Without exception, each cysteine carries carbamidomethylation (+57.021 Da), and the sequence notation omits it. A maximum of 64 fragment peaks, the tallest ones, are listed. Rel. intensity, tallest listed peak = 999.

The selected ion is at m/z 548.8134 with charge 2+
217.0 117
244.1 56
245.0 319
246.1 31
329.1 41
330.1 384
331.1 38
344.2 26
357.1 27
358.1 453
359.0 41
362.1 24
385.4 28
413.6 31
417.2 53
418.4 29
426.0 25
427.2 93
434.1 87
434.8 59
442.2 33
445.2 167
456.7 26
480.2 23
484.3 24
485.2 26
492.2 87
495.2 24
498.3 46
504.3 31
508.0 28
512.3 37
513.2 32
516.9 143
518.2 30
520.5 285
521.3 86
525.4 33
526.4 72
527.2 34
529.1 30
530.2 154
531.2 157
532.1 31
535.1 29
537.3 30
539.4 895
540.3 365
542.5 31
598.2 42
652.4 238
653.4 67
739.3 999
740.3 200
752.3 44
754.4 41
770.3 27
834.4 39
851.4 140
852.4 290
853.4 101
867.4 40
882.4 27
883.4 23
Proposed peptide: [Acetyl]-MALSLPLGPR (almost certain)
PTMs: acetylation on the N-terminus
Precursor mass error: +1.1 ppm
Cleavages seen: 6 of 9
Order not shown by the fragments: M1-A2, G8-R10
Assigned peaks:
- 739.3: y7
- 539.4: y5
- 358.1: b3
- 330.1: a3
- 245.0: b2
- 852.4: y8
- 652.4: y6
- 740.3: y7 isotope
- 445.2: b4
- 530.2: a5
- 217.0: a2
- 853.4: y8 isotope
- 427.2: b4-18
- 653.4: y6 isotope
- 417.2: a4
- 359.0: b3 isotope
- 329.1: y3
- 834.4: y8-18
- 442.2: y4

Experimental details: How were the spectra acquired? On Orbitrap Fusion ETD, using CID. MS2 resolution: low (0.5 m/z tolerance). No biological sample was used; the peptides were synthesised.